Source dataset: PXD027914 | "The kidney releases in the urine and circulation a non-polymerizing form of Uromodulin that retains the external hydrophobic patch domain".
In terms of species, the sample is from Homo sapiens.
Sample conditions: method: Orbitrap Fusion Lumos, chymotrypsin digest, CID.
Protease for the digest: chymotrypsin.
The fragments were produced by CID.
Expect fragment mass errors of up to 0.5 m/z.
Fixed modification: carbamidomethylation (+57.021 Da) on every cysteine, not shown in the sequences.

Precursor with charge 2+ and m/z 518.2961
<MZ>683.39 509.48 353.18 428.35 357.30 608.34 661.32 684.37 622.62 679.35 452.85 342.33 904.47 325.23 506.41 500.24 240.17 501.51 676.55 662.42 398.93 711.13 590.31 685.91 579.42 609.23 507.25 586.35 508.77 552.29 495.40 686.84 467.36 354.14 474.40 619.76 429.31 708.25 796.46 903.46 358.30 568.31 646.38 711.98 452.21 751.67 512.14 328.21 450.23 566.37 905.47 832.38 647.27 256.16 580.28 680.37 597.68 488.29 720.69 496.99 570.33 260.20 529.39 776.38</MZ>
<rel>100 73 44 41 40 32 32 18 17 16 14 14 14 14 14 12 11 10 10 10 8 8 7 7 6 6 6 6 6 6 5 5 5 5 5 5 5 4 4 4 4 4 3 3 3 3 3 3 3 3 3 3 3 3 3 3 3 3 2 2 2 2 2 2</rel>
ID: (pyro)-QQLPGTAPKL [0.99]
Elemental formula: C47H78N12O14
Monoisotopic mass: 1034.5760 Da
Precursor error: +1.5 ppm
Intensity explained: 75%
Bond coverage: 8 of 9
Precursor neutral mass: 1034.578 Da
Order not shown by the fragments: Q1-Q2
Assignments:
ion	m/z
y7	683.39
prec-H2O++	509.48
b3	353.18
y4	428.35
y3	357.30
b6	608.34
b7-H2O	661.32
y7 isotope	684.37
b7	679.35
b9++	452.85
y7++	342.33
b9	904.47
a3	325.23
b2	240.17
b7-H2O isotope	662.42
y8++	398.93
b6-H2O	590.31
b6 isotope	609.23
y6	586.35
b3 isotope	354.14
y4 isotope	429.31
y8	796.46
y3 isotope	358.30
y6-H2O	568.31
b4	450.23
b9 isotope	905.47
b7 isotope	680.37
y2	260.20
y5	529.39
b8	776.38